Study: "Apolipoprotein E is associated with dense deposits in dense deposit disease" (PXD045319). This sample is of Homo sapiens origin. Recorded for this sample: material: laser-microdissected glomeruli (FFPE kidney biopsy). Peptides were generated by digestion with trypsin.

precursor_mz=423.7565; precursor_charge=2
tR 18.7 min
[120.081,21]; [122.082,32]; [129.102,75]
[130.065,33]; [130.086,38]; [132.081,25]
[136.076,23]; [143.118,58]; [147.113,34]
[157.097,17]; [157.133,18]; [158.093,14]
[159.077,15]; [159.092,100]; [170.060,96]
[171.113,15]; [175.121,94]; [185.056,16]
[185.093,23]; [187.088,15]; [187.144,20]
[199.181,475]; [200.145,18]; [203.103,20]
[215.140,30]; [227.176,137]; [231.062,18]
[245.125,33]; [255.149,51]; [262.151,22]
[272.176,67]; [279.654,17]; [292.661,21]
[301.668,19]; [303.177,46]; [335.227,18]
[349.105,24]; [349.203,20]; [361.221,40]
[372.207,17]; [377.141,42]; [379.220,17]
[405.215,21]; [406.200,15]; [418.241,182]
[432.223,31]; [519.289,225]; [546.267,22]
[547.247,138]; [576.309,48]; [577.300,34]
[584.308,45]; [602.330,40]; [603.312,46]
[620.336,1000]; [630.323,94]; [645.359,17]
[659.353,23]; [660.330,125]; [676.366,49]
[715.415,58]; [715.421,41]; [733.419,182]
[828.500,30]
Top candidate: LLTTGVSR
Est. probability: 99%
Runners-up: nothing close
Formula: C36H67N11O12; Monoisotopic mass: 845.4971 Da; Intensity explained: 63%; Bonds covered: 7 of 7; Taxon: Homo sapiens; Neutral mass: 845.498 Da
Annotated peaks: 129.102 [int. GV-CO], 157.097 [int. GV], 158.093 [y1-NH3], 159.077 [int. TG], 175.121 [y1], 185.093 [int. TT-H2O], 187.144 [int. LT-CO], 199.181 [a2], 203.103 [int. TT], 215.140 [int. LT], 227.176 [b2], 245.125 [y2-NH3], 262.151 [y2], 301.668 [y6-H2O++], 361.221 [y3], 418.241 [y4], 519.289 [y5], 602.330 [y6-H2O], 603.312 [y6-NH3], 620.336 [y6], 715.415 [y7-H2O], 733.419 [y7]